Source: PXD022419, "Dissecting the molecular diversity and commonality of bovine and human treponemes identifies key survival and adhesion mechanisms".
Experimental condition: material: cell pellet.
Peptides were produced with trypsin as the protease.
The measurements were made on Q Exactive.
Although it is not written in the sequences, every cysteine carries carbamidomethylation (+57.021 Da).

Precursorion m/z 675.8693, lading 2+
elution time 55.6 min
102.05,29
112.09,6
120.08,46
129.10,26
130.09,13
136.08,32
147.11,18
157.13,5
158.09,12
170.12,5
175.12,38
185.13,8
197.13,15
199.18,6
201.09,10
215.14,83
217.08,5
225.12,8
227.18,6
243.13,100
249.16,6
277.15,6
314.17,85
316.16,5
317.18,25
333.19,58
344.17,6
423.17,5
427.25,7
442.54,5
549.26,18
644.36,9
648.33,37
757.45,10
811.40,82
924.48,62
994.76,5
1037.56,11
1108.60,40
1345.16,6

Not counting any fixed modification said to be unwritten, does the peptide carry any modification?
No modification to report.

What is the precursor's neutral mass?
Subtract 1.00728 from the m/z and multiply the result by 2: 1349.724 Da.

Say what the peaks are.
175.12 y1 +R, 333.19 y3 +TG, 549.26 y5 +TD, 648.33 y6 +V, 811.40 y7 +Y, 924.48 y8 +L, 1037.56 y9 +L, 1108.60 y10 +A, 243.13 b2 +IE, 314.17 b3 +A, 427.25 b4 +L, 158.09 y1-NH3, 316.16 y3-NH3, 225.12 b2-H2O, 215.14 a2, 157.13 internal-AL-CO, 185.13 internal-AL, 199.18 internal-LL-CO, 201.09 internal-EA, 217.08 internal-TD, 227.18 internal-LL, 249.16 internal-LY-CO, 277.15 internal-LY, 102.05 immonium E, 112.09 immonium R-NH3, 136.08 immonium Y

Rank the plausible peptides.
IEALLYVTDTGR
Estimated confidence: 0.99

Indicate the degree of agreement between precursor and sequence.
Error +3.7 ppm vs. calculated m/z 675.8668.

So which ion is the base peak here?
m/z 243.13 = b2; the first 2 residues (IE), charge 1+.

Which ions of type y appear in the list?
y1, y3, y5, y6, y7, y8, y9 and y10.